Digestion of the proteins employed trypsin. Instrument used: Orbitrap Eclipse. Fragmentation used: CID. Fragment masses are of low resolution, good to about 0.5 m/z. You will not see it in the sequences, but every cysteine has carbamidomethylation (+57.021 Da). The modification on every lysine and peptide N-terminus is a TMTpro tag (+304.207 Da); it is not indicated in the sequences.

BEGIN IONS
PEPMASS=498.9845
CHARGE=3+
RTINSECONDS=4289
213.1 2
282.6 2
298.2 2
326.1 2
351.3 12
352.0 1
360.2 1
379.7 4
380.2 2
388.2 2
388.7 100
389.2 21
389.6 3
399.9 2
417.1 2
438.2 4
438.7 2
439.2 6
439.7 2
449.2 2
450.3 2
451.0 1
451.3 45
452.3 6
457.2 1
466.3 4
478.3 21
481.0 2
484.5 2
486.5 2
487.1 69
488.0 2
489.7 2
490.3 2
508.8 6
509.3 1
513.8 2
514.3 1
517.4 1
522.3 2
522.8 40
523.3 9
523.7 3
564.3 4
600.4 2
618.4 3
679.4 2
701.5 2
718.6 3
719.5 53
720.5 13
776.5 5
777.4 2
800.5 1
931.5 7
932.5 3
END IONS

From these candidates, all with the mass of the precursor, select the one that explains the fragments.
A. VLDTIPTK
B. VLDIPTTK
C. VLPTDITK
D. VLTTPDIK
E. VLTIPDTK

D - VLTTPDIK.

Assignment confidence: 0.99
Annotation: 351.3 [b4-H2O 2+], 388.7 [y4 2+], 399.9 [b5-H2O 2+], 439.2 [y5 2+], 451.3 [y1], 452.3 [y1 isotope], 466.3 [b6 2+], 489.7 [y6 2+], 513.8 [b7-H2O 2+], 522.8 [b7 2+], 564.3 [y2], 618.4 [b3], 679.4 [y3], 701.5 [b4-H2O], 719.5 [b4], 720.5 [b4 isotope], 776.5 [y4], 777.4 [y4 isotope], 931.5 [b6], 932.5 [b6 isotope]